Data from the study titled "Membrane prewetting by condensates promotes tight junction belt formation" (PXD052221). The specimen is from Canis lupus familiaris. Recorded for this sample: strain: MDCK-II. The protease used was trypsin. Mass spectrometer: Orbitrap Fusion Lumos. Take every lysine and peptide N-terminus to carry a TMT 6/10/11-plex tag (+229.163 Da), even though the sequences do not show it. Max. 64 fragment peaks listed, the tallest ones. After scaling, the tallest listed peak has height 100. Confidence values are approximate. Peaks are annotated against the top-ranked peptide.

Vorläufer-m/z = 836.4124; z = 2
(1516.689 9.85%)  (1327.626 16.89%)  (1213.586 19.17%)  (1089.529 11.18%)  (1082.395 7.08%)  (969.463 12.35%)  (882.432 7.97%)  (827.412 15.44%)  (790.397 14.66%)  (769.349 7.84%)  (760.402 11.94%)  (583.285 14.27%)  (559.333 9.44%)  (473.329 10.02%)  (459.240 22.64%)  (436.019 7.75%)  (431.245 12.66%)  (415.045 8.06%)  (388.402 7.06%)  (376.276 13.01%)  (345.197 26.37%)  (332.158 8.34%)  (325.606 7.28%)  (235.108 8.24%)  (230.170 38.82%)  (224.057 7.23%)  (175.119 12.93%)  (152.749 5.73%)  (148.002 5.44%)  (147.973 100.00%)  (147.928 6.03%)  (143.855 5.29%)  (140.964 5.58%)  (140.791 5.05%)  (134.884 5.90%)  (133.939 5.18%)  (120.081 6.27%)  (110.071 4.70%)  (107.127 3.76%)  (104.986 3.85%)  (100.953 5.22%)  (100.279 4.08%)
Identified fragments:
y1	175.119
y5	583.285
y7	769.349
y8	882.432
y9	969.463
y11	1213.586
y12	1327.626
b1	345.197
b2	459.240
b5	790.397
y3-17	332.158
a2	431.245
precursor-18(2+)	827.412
internal-FS	235.108
imm. F	120.081
whole tag	230.170
Proposed peptide: DNPFSLGESFSSR (prob. 0.99)
Modifications: only the fixed ones; Precursor error: -0.0 ppm; Cleavages seen: 7 of 12; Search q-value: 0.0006; Stretches of unproven order: P3-F4, G7-E8, S9-S12